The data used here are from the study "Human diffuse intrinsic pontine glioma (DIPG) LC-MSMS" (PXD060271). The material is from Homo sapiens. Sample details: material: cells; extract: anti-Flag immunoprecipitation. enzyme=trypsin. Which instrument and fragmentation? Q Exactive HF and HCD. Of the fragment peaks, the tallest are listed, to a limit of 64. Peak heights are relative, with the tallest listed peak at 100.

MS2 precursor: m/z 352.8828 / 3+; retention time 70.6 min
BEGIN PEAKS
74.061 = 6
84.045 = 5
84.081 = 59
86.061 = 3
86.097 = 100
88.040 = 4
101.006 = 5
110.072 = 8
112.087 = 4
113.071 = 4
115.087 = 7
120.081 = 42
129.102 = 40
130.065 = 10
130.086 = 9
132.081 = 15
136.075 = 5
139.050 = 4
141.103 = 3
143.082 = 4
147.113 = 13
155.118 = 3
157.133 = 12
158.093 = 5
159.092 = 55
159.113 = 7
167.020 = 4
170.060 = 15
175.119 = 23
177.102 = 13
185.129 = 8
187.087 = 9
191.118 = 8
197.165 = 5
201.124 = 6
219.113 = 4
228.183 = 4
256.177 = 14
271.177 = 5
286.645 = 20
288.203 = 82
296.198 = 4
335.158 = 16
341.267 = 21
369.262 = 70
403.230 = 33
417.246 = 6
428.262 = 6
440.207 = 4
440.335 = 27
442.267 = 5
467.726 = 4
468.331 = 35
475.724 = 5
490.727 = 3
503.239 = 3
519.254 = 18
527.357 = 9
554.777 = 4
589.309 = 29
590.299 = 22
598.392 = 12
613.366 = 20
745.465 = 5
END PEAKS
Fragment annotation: 175.119 [y1 +R], 288.203 [y2 +L], 403.230 [y3 +D], 589.309 [y4 +W], 256.177 [b2 +RV], 369.262 [b3 +L], 468.331 [b4 +V], 158.093 [y1-NH3], 271.177 [y2-NH3], 286.645 [y4-NH3²⁺], 120.081 [b2-NH3²⁺], 228.183 [a2], 341.267 [a3], 440.335 [a4], 86.097 [immonium L/I], 88.040 [immonium D], 112.087 [immonium R-NH3], 159.092 [immonium W]
Assignment: RVLVWDLR (secure, 99%)
PTMs: none
Error: +2.4 ppm
Share of listed intensity explained: 57%
Backbone bonds with an ion: 6 of 7
Protein: Mitotic checkpoint protein BUB3 (BUB3, O43684)
Location: 158-165
Precursor neutral mass: 1055.627 Da